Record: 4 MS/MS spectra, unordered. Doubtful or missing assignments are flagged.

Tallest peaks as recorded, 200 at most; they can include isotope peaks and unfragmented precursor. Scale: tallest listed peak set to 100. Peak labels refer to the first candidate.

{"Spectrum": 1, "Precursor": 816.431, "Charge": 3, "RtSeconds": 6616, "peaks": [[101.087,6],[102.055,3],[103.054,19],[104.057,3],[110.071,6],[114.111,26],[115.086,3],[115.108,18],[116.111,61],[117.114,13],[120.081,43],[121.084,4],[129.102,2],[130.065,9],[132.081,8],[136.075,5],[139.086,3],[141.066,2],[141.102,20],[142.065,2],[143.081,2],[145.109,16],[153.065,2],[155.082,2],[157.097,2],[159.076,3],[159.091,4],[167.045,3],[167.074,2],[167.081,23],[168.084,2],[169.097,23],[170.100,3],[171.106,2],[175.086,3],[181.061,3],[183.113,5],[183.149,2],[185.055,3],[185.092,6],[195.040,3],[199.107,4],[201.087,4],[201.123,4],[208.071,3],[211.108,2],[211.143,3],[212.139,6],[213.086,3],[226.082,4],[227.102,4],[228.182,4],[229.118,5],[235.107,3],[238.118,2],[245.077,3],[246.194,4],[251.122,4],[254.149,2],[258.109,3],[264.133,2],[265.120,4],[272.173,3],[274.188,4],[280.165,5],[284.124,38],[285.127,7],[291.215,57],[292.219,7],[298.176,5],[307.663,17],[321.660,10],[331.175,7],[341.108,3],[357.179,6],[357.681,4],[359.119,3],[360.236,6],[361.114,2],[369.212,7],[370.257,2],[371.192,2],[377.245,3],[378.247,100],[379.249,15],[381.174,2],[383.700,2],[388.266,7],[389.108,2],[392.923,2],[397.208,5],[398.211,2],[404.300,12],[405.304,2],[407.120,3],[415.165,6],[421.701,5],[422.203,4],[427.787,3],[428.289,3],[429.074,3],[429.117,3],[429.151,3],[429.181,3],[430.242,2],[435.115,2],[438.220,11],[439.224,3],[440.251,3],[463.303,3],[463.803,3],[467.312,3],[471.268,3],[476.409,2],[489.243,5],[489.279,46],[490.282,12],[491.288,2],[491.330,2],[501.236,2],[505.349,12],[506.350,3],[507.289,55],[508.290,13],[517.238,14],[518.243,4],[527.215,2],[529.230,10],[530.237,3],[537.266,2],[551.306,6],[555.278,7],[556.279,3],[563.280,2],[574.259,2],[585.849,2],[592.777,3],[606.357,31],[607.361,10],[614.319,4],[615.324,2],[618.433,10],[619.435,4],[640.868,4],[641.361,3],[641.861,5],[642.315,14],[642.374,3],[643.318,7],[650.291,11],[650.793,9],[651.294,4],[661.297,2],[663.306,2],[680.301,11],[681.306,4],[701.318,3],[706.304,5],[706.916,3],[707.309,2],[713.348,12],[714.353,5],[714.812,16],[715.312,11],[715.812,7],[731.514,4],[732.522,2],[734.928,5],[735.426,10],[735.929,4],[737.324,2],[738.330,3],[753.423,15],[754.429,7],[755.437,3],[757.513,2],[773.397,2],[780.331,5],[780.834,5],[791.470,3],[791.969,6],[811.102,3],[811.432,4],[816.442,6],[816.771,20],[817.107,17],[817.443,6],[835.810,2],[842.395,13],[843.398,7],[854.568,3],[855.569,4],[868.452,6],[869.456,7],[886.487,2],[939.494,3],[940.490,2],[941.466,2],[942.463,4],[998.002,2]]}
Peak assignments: y(1) at 291.215 | y(2) at 404.300 | y(3) at 505.349 | y(4) at 618.433 | y(5) at 731.514 | y(6)^2+ at 463.303 | y(8)^2+ at 585.849 | y(11)^2+ at 734.928 | y(12)^2+ at 791.470 | b(2) at 331.175 | b(4) at 517.238 | b(5) at 680.301 | y(1)-17 at 274.188 | y(9)-18^2+ at 640.868 | y(9)-17^2+ at 641.361 | a(4) at 489.243 | precursor^3+ at 816.442 | E immonium at 102.055 | H immonium at 110.071 | Y immonium at 136.075 | W immonium at 159.091 | whole tag at 145.109 | reporter ion at 114.111 | reporter ion at 115.108 | reporter ion at 116.111 | reporter ion at 117.114 | y(1) M+1 at 292.219 | y(2) M+1 at 405.304 | y(6)^2+ M+1 at 463.803 | y(3) M+1 at 506.350 | b(4) M+1 at 518.243 | y(4) M+1 at 619.435 | b(5) M+1 at 681.306 | y(5) M+1 at 732.522
Peptide: [iTRAQ4plex]-ADGEYWLGLQNMH[Carbamidomethyl]LLTLK[iTRAQ4plex]
Assignment confidence: weak, 60%
Competing matches: [iTRAQ4plex]-ADGEYWLGLQNM[Carbamidomethyl]HLLTLK[iTRAQ4plex] - very weak, 10%
Positional isomers that this scan does not fully resolve.

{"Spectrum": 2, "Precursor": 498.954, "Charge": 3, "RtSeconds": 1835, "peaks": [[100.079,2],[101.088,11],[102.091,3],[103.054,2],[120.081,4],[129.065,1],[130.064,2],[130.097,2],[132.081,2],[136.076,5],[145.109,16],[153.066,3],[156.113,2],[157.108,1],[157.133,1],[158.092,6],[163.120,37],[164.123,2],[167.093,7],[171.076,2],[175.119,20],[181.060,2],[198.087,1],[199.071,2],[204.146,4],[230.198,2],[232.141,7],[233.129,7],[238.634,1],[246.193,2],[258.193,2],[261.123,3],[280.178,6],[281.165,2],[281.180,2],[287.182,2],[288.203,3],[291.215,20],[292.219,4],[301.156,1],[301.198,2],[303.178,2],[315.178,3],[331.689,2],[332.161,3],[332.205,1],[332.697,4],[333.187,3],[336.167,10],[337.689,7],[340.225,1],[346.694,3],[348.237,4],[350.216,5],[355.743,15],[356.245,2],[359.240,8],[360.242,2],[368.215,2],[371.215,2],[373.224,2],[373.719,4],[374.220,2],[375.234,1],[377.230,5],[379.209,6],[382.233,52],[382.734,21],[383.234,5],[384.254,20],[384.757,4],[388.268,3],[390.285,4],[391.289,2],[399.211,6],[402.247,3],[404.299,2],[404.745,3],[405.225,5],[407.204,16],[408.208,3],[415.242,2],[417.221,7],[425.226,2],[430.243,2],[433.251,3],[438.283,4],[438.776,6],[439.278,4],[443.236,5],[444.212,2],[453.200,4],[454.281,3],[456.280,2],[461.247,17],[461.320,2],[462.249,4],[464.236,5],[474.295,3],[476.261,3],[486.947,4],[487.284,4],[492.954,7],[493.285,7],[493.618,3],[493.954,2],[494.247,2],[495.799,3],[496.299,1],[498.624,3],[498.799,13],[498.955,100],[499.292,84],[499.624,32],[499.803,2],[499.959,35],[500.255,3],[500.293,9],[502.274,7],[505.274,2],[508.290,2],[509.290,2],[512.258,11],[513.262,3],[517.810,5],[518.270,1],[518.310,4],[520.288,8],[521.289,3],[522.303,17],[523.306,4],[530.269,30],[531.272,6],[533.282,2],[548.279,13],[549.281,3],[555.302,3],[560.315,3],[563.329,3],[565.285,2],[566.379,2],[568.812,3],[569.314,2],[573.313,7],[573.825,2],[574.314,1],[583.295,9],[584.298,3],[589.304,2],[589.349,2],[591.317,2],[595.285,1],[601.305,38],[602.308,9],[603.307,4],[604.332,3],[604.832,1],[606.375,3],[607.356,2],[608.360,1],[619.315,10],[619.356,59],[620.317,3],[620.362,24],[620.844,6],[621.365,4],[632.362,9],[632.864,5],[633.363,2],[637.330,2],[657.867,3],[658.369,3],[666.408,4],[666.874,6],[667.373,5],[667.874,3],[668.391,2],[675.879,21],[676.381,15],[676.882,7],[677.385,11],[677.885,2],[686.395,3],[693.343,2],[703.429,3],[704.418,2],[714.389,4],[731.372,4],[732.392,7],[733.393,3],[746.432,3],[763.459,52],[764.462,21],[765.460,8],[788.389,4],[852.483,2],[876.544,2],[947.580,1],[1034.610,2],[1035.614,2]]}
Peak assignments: y(1) at 175.119 | y(2) at 288.203 | y(4) at 508.290 | y(5)^2+ at 332.697 | y(6) at 763.459 | y(6)^2+ at 382.233 | y(10)^2+ at 560.315 | b(1) at 258.193 | b(2) at 373.224 | b(3) at 430.243 | y(1)-18 at 157.108 | y(1)-17 at 158.092 | y(6)-17 at 746.432 | y(6)-17^2+ at 373.719 | a(1) at 230.198 | a(3) at 402.247 | Y immonium at 136.076 | whole tag at 145.109 | y(6)-17^2+ M+1 at 374.220 | y(6)^2+ M+1 at 382.734 | y(6)^2+ M+2 at 383.234 | y(4) M+1 at 509.290 | y(6) M+1 at 764.462 | y(6) M+2 at 765.460
Peptide: [iTRAQ4plex]-LDGTTPVRYGLR picked at isotope +3
Assignment confidence: strong, 95%
Competing matches: none close
Elemental formula: C63[13C]3H110N19[15N]O19
Intensity explained: 17%
Backbone bonds with an ion: 8 of 11
Stretches of unproven order: T4-P6, Y9-G10

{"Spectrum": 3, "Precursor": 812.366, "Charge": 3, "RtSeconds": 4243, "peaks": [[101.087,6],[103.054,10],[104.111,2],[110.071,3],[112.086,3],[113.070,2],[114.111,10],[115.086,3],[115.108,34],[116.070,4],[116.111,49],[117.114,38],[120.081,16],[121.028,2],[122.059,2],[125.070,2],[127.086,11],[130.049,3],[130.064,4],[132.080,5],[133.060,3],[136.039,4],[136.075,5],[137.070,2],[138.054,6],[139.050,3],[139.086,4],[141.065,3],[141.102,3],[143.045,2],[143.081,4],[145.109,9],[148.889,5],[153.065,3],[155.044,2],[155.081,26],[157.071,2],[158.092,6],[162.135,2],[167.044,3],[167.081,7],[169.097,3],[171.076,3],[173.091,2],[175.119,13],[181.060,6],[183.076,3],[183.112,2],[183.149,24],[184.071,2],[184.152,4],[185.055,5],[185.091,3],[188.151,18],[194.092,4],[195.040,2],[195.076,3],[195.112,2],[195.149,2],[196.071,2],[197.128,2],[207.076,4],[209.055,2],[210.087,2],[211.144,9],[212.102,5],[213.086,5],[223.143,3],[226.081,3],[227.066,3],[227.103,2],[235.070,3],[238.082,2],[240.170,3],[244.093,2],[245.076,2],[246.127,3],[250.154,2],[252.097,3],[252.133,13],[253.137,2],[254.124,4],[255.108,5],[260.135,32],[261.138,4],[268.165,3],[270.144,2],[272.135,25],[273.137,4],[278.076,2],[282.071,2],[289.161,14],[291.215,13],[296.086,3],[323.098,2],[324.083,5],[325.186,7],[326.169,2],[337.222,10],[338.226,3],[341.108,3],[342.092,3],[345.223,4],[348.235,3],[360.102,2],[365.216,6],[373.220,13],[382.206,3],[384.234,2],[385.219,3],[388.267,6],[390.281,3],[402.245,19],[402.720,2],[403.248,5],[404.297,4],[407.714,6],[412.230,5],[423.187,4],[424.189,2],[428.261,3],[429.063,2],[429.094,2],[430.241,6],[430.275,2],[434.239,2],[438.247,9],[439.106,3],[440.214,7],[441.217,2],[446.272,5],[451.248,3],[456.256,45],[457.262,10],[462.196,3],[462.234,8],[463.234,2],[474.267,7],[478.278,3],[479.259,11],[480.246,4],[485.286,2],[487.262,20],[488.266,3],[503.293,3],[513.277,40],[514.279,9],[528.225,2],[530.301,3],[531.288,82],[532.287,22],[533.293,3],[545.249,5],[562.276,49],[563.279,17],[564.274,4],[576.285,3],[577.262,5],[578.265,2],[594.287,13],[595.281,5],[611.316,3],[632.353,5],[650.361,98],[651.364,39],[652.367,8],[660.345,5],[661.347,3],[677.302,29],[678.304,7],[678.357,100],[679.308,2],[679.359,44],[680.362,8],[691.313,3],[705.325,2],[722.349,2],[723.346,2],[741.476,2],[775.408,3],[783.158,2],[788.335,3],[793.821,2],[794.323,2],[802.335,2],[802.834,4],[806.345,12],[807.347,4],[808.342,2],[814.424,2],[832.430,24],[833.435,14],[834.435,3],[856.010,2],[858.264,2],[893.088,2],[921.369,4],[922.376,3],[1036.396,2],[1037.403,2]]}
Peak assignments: y(1) at 175.119 | y(2) at 289.161 | y(3) at 402.245 | y(4) at 562.276 | y(5) at 677.302 | y(6) at 806.345 | y(7) at 921.369 | y(8) at 1036.396 | y(13)^2+ at 802.335 | b(1) at 260.135 | b(2) at 373.220 | b(3) at 474.267 | b(4) at 531.288 | b(5) at 678.357 | b(6) at 775.408 | b(7) at 832.430 | y(1)-17 at 158.092 | y(2)-17 at 272.135 | y(3)-18 at 384.234 | y(3)-17 at 385.219 | y(4)-17 at 545.249 | y(6)-18 at 788.335 | y(13)-17^2+ at 793.821 | b(3)-18 at 456.256 | b(4)-18 at 513.277 | b(5)-18 at 660.345 | b(7)-18 at 814.424 | a(2) at 345.223 | a(3) at 446.272 | a(4) at 503.293 | a(5) at 650.361 | internal PG-28 at 127.086 | internal PG at 155.081 | internal PL-28 at 183.149 | internal PL at 211.144 | internal N[Deamidated]E-18 at 227.066 | internal DQ at 244.093 | internal N[Deamidated]E at 245.076 | internal PGP at 252.133 | internal GPL at 268.165 | internal PLN at 325.186 | internal DN[Deamidated]E-18 at 342.092 | internal DN[Deamidated]E at 360.102 | internal PGPL at 365.216 | internal GPLN at 382.206 | internal PLND at 440.214 | internal PGPLN at 479.259 | internal PGPLND at 594.287 | R-17 immonium at 112.086 | F immonium at 120.081 | whole tag at 145.109 | reporter ion at 114.111 | reporter ion at 115.108 | reporter ion at 116.111 | reporter ion at 117.114 | internal PL-28 M+1 at 184.152 | internal PGP M+1 at 253.137 | b(1) M+1 at 261.138 | y(2)-17 M+1 at 273.137 | y(3) M+1 at 403.248 | internal PLND M+1 at 441.217 | b(3)-18 M+1 at 457.262 | b(4)-18 M+1 at 514.279 | b(4) M+1 at 532.287 | b(4) M+2 at 533.293 | y(4) M+1 at 563.279 | a(5) M+1 at 651.364 | a(5) M+2 at 652.367 | b(5)-18 M+1 at 661.347 | y(5) M+1 at 678.304 | y(5) M+2 at 679.308 | b(5) M+1 at 679.359 | b(5) M+2 at 680.362 | y(13)-17^2+ M+1 at 794.323 | y(6) M+1 at 807.347 | b(7) M+1 at 833.435 | b(7) M+2 at 834.435 | y(7) M+1 at 922.376 | y(8) M+1 at 1037.403
Peptide: [iTRAQ4plex]-DLTGFPGPLNDQDN[Deamidated]EDC[Carbamidomethyl]INR
Assignment confidence: strong, 95%
Competing matches: none close
Elemental formula: C98[13C]3H155N28[15N]O39S
Intensity explained: 73%
Backbone bonds with an ion: 15 of 19
Protein: Alpha-2-macroglobulin (A2M, P01023)
Stretches of unproven order: P8-Q12

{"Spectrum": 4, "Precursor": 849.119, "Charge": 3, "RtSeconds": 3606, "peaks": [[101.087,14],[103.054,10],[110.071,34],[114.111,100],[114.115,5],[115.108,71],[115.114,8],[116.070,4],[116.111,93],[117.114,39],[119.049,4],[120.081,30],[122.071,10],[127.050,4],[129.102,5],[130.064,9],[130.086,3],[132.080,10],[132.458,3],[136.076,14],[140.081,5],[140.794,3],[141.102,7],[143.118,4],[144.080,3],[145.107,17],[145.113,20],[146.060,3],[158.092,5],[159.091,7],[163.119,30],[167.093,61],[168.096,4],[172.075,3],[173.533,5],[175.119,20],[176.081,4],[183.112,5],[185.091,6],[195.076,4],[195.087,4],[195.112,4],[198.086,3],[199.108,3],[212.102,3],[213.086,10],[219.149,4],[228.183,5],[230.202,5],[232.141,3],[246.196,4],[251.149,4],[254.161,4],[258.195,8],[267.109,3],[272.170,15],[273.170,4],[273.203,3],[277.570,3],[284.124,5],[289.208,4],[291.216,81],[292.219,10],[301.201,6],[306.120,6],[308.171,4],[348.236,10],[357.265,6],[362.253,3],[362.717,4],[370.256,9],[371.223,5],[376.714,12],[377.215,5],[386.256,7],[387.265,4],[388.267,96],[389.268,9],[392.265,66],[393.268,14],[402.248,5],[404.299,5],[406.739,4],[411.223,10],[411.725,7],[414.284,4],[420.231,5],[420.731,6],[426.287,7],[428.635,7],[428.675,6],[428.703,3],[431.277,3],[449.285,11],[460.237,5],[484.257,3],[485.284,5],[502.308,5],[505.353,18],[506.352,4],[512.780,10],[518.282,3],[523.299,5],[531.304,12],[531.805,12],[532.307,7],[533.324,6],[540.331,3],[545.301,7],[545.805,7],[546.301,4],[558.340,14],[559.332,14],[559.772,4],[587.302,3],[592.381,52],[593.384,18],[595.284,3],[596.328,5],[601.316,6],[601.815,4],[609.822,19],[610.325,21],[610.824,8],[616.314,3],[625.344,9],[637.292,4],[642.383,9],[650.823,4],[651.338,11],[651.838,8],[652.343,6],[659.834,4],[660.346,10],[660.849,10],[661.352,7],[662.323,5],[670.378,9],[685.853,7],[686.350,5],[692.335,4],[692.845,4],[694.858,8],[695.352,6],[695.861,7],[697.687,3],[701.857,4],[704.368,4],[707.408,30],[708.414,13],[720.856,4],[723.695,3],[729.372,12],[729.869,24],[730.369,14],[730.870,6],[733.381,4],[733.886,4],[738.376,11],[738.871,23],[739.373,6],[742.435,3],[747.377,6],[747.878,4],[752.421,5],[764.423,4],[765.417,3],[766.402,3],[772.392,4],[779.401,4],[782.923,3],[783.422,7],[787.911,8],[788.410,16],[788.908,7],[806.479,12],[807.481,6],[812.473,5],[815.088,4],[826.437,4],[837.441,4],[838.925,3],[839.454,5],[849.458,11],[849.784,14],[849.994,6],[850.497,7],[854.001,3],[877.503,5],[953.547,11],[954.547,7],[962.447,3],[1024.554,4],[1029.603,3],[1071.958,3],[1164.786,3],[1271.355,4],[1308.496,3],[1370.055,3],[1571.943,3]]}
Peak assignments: y(1) at 291.216 | y(2) at 392.265 | y(3) at 505.353 | y(4) at 592.381 | y(5) at 707.408 | y(6) at 806.479 | y(7) at 953.547 | y(18)^3+ at 730.369 | b(1) at 258.195 | b(2) at 357.265 | b(4) at 558.340 | b(5) at 752.421 | b(5)^2+ at 376.714 | b(6) at 839.454 | b(6)^2+ at 420.231 | b(8)^2+ at 545.301 | b(9)^2+ at 609.822 | b(10)^2+ at 660.346 | b(12)^2+ at 747.377 | b(3)-18 at 426.287 | b(4)-18 at 540.331 | b(6)-18^2+ at 411.223 | b(9)-17^2+ at 601.316 | b(10)-18^2+ at 651.338 | b(11)-18^2+ at 694.858 | b(12)-18^2+ at 738.376 | b(12)-17^2+ at 738.871 | b(13)-18^2+ at 787.911 | b(13)-17^2+ at 788.410 | a(1) at 230.202 | internal LH at 251.149 | internal HE at 267.109 | H immonium at 110.071 | F immonium at 120.081 | reporter ion at 114.111 | reporter ion at 114.115 | reporter ion at 115.108 | reporter ion at 115.114 | reporter ion at 116.111 | reporter ion at 117.114 | y(1) M+1 at 292.219 | b(5)^2+ M+1 at 377.215 | y(2) M+1 at 393.268 | b(6)-18^2+ M+1 at 411.725 | y(3) M+1 at 506.352 | b(8)^2+ M+1 at 545.805 | y(4) M+1 at 593.384 | b(9)-17^2+ M+1 at 601.815 | b(9)^2+ M+1 at 610.325 | b(9)^2+ M+2 at 610.824 | b(10)-18^2+ M+1 at 651.838 | b(10)-18^2+ M+2 at 652.343 | b(10)^2+ M+1 at 660.849 | b(10)^2+ M+2 at 661.352 | y(5) M+1 at 708.414 | b(12)-17^2+ M+1 at 739.373 | b(12)^2+ M+1 at 747.878 | b(13)-17^2+ M+1 at 788.908 | y(6) M+1 at 807.481 | y(7) M+1 at 954.547
Peptide: [iTRAQ4plex]-LVSNH[Carbamidomethyl]SLHETSSVFVDSLTK[iTRAQ4plex]
Assignment confidence: strong, 90%
Competing matches: none close
Elemental formula: C106[13C]6H181N29[15N]2O36
Intensity explained: 51%
Backbone bonds with an ion: 16 of 19
Protein: Filamin-A (FLNA, P21333)
Stretches of unproven order: S3-N4, L7-H8

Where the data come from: The sample derives from Homo sapiens. Experimental condition: material: brain vessel tissue; groups in itraq mix: control and three intracranial aneurysm subgroups (pooled). The protease here was trypsin. MS/MS on LTQ Orbitrap, fragmentation by HCD.